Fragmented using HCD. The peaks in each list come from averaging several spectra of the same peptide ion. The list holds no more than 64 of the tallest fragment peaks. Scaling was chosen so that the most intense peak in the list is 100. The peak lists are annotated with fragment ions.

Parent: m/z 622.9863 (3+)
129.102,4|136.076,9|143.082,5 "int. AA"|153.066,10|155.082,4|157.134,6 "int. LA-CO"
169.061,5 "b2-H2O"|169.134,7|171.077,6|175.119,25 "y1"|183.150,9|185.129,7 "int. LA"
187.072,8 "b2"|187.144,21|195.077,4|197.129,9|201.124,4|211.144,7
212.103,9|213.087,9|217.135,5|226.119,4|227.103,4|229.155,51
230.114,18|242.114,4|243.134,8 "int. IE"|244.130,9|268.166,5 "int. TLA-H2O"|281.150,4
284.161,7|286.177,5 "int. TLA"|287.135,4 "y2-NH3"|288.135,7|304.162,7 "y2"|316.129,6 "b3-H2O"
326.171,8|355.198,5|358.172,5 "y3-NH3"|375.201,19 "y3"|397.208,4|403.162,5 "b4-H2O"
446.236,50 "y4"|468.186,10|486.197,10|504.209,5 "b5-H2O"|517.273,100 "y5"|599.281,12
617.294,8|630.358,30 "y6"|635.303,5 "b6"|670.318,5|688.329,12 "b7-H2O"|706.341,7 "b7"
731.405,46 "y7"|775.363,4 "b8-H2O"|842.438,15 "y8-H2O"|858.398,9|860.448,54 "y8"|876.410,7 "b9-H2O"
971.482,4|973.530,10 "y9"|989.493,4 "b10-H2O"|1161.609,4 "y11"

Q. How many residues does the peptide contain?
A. A total of 18 residues.

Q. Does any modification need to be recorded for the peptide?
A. No, nothing to report.

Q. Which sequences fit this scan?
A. EGFSTLASTIETLAAAER
Reliability: high